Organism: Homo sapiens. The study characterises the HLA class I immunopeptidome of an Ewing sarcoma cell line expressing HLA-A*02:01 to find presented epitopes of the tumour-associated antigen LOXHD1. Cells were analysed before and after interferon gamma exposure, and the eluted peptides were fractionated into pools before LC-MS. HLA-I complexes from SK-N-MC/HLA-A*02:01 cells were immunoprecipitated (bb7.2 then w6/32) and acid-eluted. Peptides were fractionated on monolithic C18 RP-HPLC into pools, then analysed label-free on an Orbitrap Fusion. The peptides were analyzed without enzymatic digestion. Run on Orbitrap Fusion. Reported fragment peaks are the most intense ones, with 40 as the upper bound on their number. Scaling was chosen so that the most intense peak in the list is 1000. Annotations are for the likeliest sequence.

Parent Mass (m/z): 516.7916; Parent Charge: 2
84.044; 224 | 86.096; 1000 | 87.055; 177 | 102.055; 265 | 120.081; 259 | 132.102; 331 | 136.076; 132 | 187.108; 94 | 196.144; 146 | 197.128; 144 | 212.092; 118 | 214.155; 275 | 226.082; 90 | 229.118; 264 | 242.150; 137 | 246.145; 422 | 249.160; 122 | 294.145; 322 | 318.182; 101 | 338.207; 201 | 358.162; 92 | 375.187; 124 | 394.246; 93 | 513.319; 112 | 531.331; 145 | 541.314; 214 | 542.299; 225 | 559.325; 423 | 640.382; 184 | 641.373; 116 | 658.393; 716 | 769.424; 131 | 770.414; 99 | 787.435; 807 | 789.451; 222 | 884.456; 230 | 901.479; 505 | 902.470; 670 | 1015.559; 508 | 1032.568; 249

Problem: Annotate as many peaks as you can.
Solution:
- y1, 132.102
- y2, 246.145
- y3, 375.187
- b2, 242.150
- b5, 559.325
- b6, 658.393
- b7, 787.435
- b8, 901.479
- y2-NH3, 229.118
- y3-NH3, 358.162
- b3-NH3, 338.207
- b4-H2O, 394.246
- b5-H2O, 541.314
- b5-NH3, 542.299
- b6-H2O, 640.382
- b7-H2O, 769.424
- b7-NH3, 770.414
- b8-NH3, 884.456
- a2, 214.155
- a5, 531.331
- p, 1032.568
- int LGF, 318.182
- immonium E-H2O, 84.044
- immonium L/I, 86.096
- immonium N, 87.055
- immonium E, 102.055
- immonium F, 120.081

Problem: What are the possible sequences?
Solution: {"QILGFVENL": "secure, 99%"}

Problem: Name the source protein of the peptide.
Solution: Focadhesin (FOCAD, Q5VW36), residues 1481 to 1489.

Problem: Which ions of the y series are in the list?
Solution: y1, y2 and y3.

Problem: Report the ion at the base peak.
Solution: m/z 86.096 is immonium L/I: the immonium ion of leucine or isoleucine.

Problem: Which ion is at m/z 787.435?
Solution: The signal at m/z 787.435 corresponds to b7, namely the first 7 residues (QILGFVE), charge 1+.